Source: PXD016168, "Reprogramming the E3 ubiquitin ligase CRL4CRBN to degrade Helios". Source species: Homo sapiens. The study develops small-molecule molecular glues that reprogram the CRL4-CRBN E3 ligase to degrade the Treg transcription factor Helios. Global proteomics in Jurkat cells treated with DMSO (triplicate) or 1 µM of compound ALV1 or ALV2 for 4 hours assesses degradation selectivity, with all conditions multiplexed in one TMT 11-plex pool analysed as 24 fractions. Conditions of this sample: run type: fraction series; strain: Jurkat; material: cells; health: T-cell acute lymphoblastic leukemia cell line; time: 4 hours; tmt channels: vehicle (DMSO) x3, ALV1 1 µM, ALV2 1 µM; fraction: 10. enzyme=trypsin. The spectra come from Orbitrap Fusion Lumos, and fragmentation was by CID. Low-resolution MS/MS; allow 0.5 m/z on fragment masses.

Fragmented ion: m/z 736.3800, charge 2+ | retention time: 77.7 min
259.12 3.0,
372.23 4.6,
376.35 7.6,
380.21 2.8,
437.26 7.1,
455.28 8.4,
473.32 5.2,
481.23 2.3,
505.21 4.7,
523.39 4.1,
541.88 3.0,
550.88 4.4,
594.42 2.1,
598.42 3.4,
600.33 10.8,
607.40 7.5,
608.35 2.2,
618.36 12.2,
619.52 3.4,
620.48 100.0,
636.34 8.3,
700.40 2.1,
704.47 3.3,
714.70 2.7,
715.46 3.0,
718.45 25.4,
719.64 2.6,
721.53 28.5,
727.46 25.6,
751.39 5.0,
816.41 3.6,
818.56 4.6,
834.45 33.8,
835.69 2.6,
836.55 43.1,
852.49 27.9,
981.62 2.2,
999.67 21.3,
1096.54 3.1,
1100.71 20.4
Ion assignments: {"y1": 376.35, "y2": 523.39, "y3": 620.48, "y4": 721.53, "y5": 836.55, "y6": 999.67, "y7": 1100.71, "y7^2": 550.88, "y8^2": 607.40, "b2": 259.12, "b3": 372.23, "b4": 473.32, "b5": 636.34, "b6": 751.39, "b7": 852.49, "b9": 1096.54, "y4-17": 704.47, "y5-18": 818.56, "y6-18": 981.62, "y7-18^2": 541.88, "y8-18^2": 598.42, "b4-18": 455.28, "b5-18": 618.36, "b7-18": 834.45, "precursor-18^2": 727.46, "b5-18 13C": 619.52}
Candidate: EEITYDTPFK[+229.1629], near certain
PTMs: a TMT 6/10/11-plex tag on K10 | Formula: C65[13C]4H103N12[15N]O22 | Precursor error: +0.6 ppm | Intensity explained: 84% | Cleavages seen: 8 of 9 | Protein: Galectin-8 (LGALS8, O00214) | Position in protein: 89-98 | Observed mass: 1470.745 Da